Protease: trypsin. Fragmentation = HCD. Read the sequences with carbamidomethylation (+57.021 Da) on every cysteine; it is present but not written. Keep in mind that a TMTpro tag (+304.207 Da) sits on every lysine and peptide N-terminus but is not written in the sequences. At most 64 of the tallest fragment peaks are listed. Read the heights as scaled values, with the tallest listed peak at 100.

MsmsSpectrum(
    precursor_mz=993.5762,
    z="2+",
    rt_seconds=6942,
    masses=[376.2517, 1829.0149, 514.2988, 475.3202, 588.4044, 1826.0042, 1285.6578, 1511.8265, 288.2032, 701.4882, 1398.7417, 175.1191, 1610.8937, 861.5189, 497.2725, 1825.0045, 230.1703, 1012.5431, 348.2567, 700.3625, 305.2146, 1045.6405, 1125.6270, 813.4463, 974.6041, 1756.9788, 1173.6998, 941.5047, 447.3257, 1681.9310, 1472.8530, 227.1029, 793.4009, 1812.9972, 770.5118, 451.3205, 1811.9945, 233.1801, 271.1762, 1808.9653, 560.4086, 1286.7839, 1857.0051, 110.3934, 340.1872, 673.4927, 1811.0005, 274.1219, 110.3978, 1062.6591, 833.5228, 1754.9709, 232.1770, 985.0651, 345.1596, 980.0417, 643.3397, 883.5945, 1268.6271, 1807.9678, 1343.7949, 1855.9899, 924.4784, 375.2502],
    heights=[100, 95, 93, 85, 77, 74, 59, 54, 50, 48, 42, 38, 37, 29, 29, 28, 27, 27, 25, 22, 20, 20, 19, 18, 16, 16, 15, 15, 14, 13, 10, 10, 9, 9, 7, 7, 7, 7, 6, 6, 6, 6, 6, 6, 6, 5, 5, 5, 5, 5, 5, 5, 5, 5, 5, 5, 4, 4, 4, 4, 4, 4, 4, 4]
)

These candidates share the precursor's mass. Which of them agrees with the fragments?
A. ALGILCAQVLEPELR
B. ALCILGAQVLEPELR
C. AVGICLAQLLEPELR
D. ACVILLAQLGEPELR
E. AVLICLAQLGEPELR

Choose E, AVLICLAQLGEPELR. Matched fragment ions of the b and y series: 9 for A, 9 for B, 11 for C, 19 for D and 24 for E.

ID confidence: secure, 99%
What each peak is: 376.2517 (b1), 514.2988 (y4), 475.3202 (b2), 588.4044 (b3), 1285.6578 (y11), 1511.8265 (y13), 288.2032 (y2), 701.4882 (b4), 1398.7417 (y12), 175.1191 (y1), 1610.8937 (y14), 861.5189 (b5), 497.2725 (y4-NH3), 1012.5431 (y9), 348.2567 (a1), 700.3625 (y6), 305.2146 (intact tag), 1045.6405 (b7), 1125.6270 (y10), 813.4463 (y7), 974.6041 (b6), 1173.6998 (b8), 941.5047 (y8), 447.3257 (a2), 1681.9310 (b13-NH3), 1472.8530 (b11), 227.1029 (int(EP)), 271.1762 (y2-NH3), 560.4086 (a3), 1286.7839 (b9), 340.1872 (int(PEL)), 673.4927 (a4), 274.1219 (int(IC)), 833.5228 (a5), 985.0651 (p-NH3++), 345.1596 (int(CLA)), 643.3397 (y5), 1268.6271 (y11-NH3), 1343.7949 (b10), 924.4784 (y8-NH3)